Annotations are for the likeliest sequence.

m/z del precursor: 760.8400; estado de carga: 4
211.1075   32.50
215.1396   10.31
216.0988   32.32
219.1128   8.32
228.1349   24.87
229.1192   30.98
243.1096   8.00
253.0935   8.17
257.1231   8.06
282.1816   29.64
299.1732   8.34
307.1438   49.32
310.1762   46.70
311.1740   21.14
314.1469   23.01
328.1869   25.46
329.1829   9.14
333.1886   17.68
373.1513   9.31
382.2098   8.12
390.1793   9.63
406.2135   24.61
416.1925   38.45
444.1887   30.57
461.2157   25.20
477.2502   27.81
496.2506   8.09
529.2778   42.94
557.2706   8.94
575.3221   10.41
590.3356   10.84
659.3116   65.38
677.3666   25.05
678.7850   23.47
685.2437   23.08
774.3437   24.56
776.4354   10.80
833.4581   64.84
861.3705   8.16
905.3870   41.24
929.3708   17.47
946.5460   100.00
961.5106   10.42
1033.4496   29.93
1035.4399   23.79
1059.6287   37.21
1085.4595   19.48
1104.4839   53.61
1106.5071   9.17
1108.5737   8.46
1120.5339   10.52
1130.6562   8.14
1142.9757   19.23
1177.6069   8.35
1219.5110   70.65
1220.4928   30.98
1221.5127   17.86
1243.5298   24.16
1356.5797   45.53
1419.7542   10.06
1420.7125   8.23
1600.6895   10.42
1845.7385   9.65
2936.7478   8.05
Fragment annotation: b3-18 at 311.1740, b3 at 329.1829, y3 at 333.1886, y7-18^2+ at 444.1887, y4 at 496.2506, y5 at 659.3116, y11^2+ at 678.7850, y6 at 774.3437, y7 at 905.3870, y8 at 1033.4496, y18^2+ at 1085.4595, y9 at 1104.4839, y19^2+ at 1142.9757, y10 at 1219.5110, y11 at 1356.5797, y13 at 1600.6895
Best match: [Carbamyl]-VSVINTVDTSHEDMIHDAQMDYYGTR, firm
Modifications: carbamylation on the N-terminus | Molecular formula: C127H194N36O47S2 | Calculated mass: 3039.3338 Da | Error: -1.0 ppm | Backbone bonds with an ion: 13 of 25 | Protein: Protein SEC13 homolog (SEC13, P55735) | Precursor neutral mass: 3039.331 Da | Residues the ladder does not order: V1-V3, I4-V7, T9-D13, M14-I15, G24-R26

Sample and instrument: The sample analysed here came from Homo sapiens. Recorded for this sample: material: colon mucosa biopsy (sigmoid); clinical group: ulcerative colitis (non-inflamed tissue); method: nanoLC C18, Q Exactive Plus, positive DDA, label-free. The peptides result from digestion with trypsin. Fragment ions were generated by HCD.